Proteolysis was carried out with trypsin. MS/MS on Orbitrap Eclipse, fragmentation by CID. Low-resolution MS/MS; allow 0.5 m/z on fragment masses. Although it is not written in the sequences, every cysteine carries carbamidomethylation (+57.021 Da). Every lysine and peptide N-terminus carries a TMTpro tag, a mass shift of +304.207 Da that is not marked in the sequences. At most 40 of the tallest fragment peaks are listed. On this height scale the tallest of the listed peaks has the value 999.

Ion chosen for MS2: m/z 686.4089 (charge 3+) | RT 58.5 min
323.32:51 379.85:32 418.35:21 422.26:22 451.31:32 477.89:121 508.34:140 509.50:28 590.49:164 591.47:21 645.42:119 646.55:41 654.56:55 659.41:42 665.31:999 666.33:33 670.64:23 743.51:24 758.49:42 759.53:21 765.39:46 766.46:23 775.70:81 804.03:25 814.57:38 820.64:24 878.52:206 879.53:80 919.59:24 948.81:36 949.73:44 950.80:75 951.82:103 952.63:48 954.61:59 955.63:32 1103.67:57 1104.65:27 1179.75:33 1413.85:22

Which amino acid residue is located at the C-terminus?
Lysine, K.

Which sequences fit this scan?
LEM[+15.9949]ALPQPVLHGK
Estimated confidence: 99%

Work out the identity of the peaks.
451.31 (y1); 508.34 (y2); 645.42 (y3); 323.32 (y3++); 758.49 (y4); 379.85 (y4++); 954.61 (y6); 477.89 (y6++); 1179.75 (y8); 590.49 (y8++); 820.64 (y12++); 418.35 (b1); 765.39 (b4); 878.52 (b5); 1103.67 (b7); 775.70 (b11++); 804.03 (b12++); 509.50 (y2 M+1); 646.55 (y3 M+1); 759.53 (y4 M+1); 879.53 (b5 M+1); 955.63 (y6 M+1); 1104.65 (b7 M+1)

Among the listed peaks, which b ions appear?
b1, b4, b5, b7, b11 and b12.

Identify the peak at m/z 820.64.
What appears at m/z 820.64 is y12++, namely the last 12 residues (EMALPQPVLHGK), charge 2+.

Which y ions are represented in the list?
y1, y2, y3, y4, y6, y8 and y12.

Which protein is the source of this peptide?
Cyclic nucleotide-gated channel beta-1 (CNGB1, Q14028), residues 263 to 275.